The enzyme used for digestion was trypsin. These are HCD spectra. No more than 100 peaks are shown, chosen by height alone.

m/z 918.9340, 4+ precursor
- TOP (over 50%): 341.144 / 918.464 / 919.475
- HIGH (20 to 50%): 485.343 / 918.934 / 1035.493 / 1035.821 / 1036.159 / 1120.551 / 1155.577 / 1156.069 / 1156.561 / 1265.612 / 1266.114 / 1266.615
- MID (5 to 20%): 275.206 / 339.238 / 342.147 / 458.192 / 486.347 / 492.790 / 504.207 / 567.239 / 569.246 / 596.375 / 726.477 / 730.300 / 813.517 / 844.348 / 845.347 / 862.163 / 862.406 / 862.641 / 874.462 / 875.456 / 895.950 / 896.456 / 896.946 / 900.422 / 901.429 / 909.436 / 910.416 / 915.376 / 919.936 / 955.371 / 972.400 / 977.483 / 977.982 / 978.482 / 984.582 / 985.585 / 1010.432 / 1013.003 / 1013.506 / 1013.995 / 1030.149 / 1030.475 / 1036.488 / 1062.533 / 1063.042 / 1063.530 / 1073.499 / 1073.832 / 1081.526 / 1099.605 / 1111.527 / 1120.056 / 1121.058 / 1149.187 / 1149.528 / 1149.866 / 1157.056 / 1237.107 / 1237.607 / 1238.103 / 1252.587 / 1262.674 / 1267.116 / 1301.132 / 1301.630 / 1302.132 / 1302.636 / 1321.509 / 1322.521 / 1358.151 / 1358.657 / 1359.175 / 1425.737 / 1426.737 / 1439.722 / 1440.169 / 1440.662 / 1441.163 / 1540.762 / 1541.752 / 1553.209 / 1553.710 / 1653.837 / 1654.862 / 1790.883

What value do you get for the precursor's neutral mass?
Result 3671.707 Da; calc: (m/z − 1.00728) × 4.

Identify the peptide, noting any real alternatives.
VEPENPEYNAGYADVAYHLDYYDGNSLQPLKK, 99%

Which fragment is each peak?
  275.206 y2
  485.343 y4
  726.477 y6
  813.517 y7
  984.582 y9
  492.790 y9++
  1099.605 y10
  1262.674 y11
  1425.737 y12
  1540.762 y13
  1653.837 y14
  1790.883 y15
  895.950 y15++
  977.483 y16++
  1013.003 y17++
  1062.533 y18++
  1120.056 y19++
  1155.577 y20++
  1237.107 y21++
  1265.612 y22++
  1301.132 y23++
  1358.151 y24++
  1035.493 y27+++
  1073.499 y28+++
  569.246 b5
  1010.432 b18++
  596.375 y5-NH3
  1111.527 y19-NH3++
  918.934 prec++++
  339.238 internal PLK
  341.144 internal PEN
  504.207 internal NPEY
  567.239 internal PENPE
  730.300 internal PENPEY
  342.147 internal PEN isotope
  486.347 y4 isotope
  896.456 y15++ isotope
  977.982 y16++ isotope
  978.482 y16++ 2nd isotope
  985.585 y9 isotope
  1013.506 y17++ isotope
  1035.821 y27+++ isotope
  1036.159 y27+++ 2nd isotope
  1036.488 y27+++ 3rd isotope
  1063.042 y18++ isotope
  1073.832 y28+++ isotope
  1120.551 y19++ isotope
  1121.058 y19++ 2nd isotope
  1156.069 y20++ isotope
  1156.561 y20++ 2nd isotope
  1157.056 y20++ 3rd isotope
  1237.607 y21++ isotope
  1238.103 y21++ 2nd isotope
  1266.114 y22++ isotope
  1266.615 y22++ 2nd isotope
  1267.116 y22++ 3rd isotope
  1301.630 y23++ isotope
  1302.132 y23++ 2nd isotope
  1302.636 y23++ 3rd isotope
  1358.657 y24++ isotope
  1426.737 y12 isotope

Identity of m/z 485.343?
That's y4 at m/z 485.343, in other words the last 4 residues (PLKK), charge 1+.

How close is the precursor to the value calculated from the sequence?
Calculated m/z 918.9337 implies an error of +0.3 ppm.